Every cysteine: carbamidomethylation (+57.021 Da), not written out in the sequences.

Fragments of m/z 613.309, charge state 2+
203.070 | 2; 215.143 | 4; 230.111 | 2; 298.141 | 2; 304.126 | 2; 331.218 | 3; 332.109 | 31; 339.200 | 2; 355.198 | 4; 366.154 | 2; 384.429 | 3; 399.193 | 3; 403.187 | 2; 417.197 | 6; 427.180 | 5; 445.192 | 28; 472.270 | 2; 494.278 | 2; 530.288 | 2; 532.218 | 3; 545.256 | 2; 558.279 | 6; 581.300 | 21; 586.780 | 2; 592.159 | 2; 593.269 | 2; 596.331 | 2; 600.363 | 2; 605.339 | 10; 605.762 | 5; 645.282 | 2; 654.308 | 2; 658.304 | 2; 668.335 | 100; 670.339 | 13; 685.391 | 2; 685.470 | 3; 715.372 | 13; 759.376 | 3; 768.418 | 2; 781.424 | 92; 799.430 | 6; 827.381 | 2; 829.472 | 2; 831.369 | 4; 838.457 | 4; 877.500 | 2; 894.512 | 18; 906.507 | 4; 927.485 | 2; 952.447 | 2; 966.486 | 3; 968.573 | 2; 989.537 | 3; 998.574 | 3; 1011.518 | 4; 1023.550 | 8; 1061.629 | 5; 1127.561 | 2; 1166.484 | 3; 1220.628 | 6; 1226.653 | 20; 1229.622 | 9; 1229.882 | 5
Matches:
1. SDEIISSYVGR, probability 99%
Theoretical neutral mass: 1224.5986 Da
Matched intensity: 62%
Cleavages seen: 6 of 10
Neutral mass: 1224.603 Da
Peak annotations: {"y6": 668.335, "y7": 781.424, "b3": 332.109, "b4": 445.192, "y5": 581.300, "y8": 894.512, "y9": 1023.550, "a4": 417.197, "b5": 558.279, "b4-H2O": 427.180, "b2": 203.070, "y4": 494.278}

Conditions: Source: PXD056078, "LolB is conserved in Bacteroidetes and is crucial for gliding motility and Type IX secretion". The sample is from Flavobacterium johnsoniae. Enzyme used for proteolysis: trypsin. Instrument = timsTOF Pro.